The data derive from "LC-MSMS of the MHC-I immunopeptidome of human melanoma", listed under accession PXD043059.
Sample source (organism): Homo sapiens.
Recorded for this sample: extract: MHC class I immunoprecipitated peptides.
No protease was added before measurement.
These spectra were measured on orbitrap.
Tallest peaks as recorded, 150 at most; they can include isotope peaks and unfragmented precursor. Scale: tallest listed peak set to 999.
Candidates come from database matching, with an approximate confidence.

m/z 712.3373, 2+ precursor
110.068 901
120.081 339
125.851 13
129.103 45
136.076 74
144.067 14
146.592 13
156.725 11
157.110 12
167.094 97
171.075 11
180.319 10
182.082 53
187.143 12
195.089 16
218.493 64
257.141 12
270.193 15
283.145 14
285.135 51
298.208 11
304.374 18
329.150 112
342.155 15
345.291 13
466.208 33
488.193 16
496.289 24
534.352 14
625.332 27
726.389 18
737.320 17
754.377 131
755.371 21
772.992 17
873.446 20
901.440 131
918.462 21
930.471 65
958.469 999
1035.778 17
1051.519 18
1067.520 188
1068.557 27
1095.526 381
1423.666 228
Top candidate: RLPEEEFGHFY [secure, 99%]
Error: +2.3 ppm
From protein: Protein flightless-1 homolog (FLII, Q13045)
Position in protein: 919-929
Observed mass: 1422.660 Da
Peak assignments: y1 +Y = 182.082, y2 +F = 329.150, y3 +H = 466.208, b2 +RL = 270.193, b4 +PE = 496.289, b5 +E = 625.332, b6 +E = 754.377, b7 +F = 901.440, b8 +G = 958.469, b9 +H = 1095.526, a7 = 873.446, a8 = 930.471, precursor = 1423.666, int GH-CO = 167.094, int GH = 195.089, int HF-CO = 257.141, int HF = 285.135, int FGH = 342.155, immonium F = 120.081, immonium Y = 136.076